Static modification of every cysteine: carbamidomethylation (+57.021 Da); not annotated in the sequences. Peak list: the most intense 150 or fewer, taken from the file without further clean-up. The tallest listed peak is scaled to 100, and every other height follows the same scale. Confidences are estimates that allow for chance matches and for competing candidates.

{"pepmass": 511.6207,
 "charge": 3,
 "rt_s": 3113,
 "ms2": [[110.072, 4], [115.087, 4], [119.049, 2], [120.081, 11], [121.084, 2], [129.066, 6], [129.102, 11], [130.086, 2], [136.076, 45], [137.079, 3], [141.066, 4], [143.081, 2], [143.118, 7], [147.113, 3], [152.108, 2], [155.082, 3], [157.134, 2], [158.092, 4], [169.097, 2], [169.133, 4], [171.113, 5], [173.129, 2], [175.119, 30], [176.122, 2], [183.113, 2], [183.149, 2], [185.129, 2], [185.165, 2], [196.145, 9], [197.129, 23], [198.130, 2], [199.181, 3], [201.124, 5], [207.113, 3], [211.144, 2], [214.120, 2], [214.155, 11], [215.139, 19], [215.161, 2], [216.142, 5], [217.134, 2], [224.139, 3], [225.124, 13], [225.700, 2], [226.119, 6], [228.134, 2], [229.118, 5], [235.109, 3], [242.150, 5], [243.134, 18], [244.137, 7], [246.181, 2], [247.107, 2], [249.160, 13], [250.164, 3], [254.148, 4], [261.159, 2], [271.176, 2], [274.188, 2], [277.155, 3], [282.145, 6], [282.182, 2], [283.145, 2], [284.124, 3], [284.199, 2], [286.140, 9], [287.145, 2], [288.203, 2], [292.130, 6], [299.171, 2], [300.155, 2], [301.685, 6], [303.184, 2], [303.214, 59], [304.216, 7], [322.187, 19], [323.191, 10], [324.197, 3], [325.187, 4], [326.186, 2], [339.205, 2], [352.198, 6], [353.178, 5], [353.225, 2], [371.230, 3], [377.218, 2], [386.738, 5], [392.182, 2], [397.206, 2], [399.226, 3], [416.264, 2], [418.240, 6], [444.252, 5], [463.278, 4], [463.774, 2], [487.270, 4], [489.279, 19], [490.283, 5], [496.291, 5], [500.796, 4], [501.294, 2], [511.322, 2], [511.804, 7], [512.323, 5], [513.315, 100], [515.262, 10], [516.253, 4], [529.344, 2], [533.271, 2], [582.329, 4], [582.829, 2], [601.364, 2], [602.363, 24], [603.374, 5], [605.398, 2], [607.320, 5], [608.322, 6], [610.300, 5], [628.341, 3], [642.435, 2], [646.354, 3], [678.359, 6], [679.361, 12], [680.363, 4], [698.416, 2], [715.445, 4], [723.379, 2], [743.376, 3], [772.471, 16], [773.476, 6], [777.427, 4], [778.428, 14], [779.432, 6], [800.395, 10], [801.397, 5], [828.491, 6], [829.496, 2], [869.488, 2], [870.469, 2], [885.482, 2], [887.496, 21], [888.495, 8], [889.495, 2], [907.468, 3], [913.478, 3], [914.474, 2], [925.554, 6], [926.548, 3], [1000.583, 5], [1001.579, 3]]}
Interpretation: QLGAYLDGLIADKR [secure, 99%]
Theoretical neutral mass: 1531.8358 Da
Mass error: +2.9 ppm
Intensity explained: 51%
Bond coverage: 12 of 13
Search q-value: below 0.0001
Precursor neutral mass: 1531.840 Da
Order not fixed by the main ion series: Q1-L2
Peak assignments:
303.214	y2
136.076	immonium Y
175.119	y1
602.363	y5
887.496	y8
489.279	y4
772.471	y7
225.124	b2-NH3
249.160	internal YL-CO
214.155	a2
800.395	b8-H2O
515.262	b5-H2O
286.140	internal LDG
888.495	y8 iso1
304.216	y2 iso1
143.118	internal LG-CO
352.198	b4-H2O
129.066	internal GA
282.145	b3-NH3
292.130	internal GAY
418.240	y3
301.685	y5++
773.476	y7 iso1
490.283	y4 iso1
171.113	internal LG
242.150	b2
201.124	internal LD-CO
444.252	y8++
229.118	internal LD
801.397	b8-H2O iso1
353.178	b4-NH3
1000.583	y9
386.738	y7++
500.796	y9++
715.445	y6
582.329	y10++
158.092	y1-NH3
628.341	b6-H2O
224.139	b2-H2O
1001.579	y9 iso1
399.226	internal LDGL
207.113	internal AY-CO
137.079	immonium Y iso1
913.478	b9-H2O
743.376	b7-H2O
646.354	b6
277.155	internal YL
235.109	internal AY
250.164	internal YL-CO iso1
501.294	y9++ iso1
698.416	y6-NH3
889.495	y8 iso2
157.134	internal IA-CO
152.108	y2++
914.474	b9-H2O iso1
392.182	internal YLD
299.171	b3
271.176	a3
300.155	internal IAD
185.129	internal IA
533.271	b5
287.145	internal LDG iso1
176.122	y1 iso1
284.199	internal GLI
870.469	y8-NH3
869.488	y8-H2O
582.829	y10++ iso1
215.161	a2 iso1

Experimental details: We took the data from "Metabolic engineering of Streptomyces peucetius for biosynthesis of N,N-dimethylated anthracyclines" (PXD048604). Organism of origin: Streptomyces peucetius subsp. caesius. Cleavage enzyme: trypsin. Acquisition details: instrument Q Exactive HF, fragmentation HCD.